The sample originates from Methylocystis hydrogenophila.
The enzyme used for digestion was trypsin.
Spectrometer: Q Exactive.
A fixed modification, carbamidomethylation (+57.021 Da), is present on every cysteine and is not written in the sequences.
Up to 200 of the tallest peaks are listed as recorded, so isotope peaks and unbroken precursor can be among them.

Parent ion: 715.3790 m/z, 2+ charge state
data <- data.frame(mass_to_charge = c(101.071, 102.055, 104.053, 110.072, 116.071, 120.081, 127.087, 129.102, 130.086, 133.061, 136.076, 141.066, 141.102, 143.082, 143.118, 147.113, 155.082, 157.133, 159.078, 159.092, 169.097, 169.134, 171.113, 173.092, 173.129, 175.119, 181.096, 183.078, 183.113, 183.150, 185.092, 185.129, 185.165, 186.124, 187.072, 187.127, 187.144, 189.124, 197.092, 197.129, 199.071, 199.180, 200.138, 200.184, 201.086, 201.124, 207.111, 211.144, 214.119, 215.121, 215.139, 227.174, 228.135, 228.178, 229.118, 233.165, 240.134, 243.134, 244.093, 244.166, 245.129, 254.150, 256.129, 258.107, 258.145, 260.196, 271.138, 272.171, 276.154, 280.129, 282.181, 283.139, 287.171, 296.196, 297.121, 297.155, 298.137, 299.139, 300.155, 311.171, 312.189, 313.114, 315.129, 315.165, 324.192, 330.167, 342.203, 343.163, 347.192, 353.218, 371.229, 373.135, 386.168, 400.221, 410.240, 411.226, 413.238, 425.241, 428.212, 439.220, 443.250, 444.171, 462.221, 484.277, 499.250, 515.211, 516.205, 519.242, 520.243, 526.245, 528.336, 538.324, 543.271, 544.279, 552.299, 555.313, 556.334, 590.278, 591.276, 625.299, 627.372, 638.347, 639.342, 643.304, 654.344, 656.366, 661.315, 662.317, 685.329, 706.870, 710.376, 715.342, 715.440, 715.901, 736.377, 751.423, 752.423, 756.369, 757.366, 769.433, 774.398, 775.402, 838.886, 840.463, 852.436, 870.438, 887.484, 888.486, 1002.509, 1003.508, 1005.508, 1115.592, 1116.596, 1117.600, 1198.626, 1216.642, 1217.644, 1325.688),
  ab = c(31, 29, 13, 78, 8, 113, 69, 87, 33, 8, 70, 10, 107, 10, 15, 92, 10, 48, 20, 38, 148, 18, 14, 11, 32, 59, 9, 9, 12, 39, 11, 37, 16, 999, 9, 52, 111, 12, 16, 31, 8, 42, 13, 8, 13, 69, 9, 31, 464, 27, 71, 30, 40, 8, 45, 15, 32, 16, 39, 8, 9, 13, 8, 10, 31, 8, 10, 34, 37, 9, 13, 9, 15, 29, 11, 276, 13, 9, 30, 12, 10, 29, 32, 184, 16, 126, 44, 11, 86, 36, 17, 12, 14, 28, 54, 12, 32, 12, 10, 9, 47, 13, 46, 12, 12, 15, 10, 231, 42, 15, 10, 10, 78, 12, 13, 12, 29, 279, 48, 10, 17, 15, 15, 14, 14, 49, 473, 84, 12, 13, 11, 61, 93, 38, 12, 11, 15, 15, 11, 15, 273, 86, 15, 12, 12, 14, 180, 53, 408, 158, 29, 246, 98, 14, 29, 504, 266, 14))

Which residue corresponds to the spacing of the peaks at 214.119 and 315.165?
The two peaks differ by 101.046; this matches threonine (T), residue mass 101.048.

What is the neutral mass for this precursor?
Using (m/z − 1.00728) × 2, the mass is 1428.743 Da.

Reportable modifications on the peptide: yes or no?
Nope.

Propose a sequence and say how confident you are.
NVTLDLLAAGDAEK
Conf.: almost certain, 99%
Could also be: n/a

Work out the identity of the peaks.
147.113 y1; 276.154 y2; 347.192 y3; 462.221 y4; 519.242 y5; 590.278 y6; 661.315 y7; 774.398 y8; 887.484 y9; 1002.509 y10; 1115.592 y11; 1216.642 y12; 214.119 b2; 315.165 b3; 656.366 b6; 129.102 y1-H2O; 130.086 y1-NH3; 258.145 y2-H2O; 330.167 y3-NH3; 643.304 y7-H2O; 1198.626 y12-H2O; 197.092 b2-NH3; 297.155 b3-H2O; 298.137 b3-NH3; 410.240 b4-H2O; 411.226 b4-NH3; 526.245 b5-NH3; 638.347 b6-H2O; 752.423 b7-NH3; 186.124 a2; 287.171 a3; 706.870 precursor-NH3++; 143.082 internal AA; 157.133 internal LA-CO; 159.078 internal DA-CO; 173.092 internal AE-CO; 173.129 internal VT-CO; 183.078 internal AE-H2O; 183.113 internal VT-H2O; 185.129 internal LA; 187.072 internal DA; 187.144 internal TL-CO; 197.129 internal TL-H2O; 199.180 internal LL-CO; 201.086 internal AE; 201.124 internal VT; 215.139 internal TL; 227.174 internal LL; 229.118 internal LD; 244.093 internal AGD; 315.129 internal AAGD; 342.203 internal LDL; 373.135 internal GDAE; 413.238 internal DLLA; 443.250 internal TLDL; 102.055 immonium E; 187.127 a2 isotope; 200.184 internal LL-CO isotope; 215.121 b2 isotope; 228.178 internal LL isotope; 520.243 y5 isotope; 591.276 y6 isotope; 662.317 y7 isotope; 775.402 y8 isotope; 888.486 y9 isotope; 1003.508 y10 isotope; 1116.596 y11 isotope; 1117.600 y11 2nd isotope; 1217.644 y12 isotope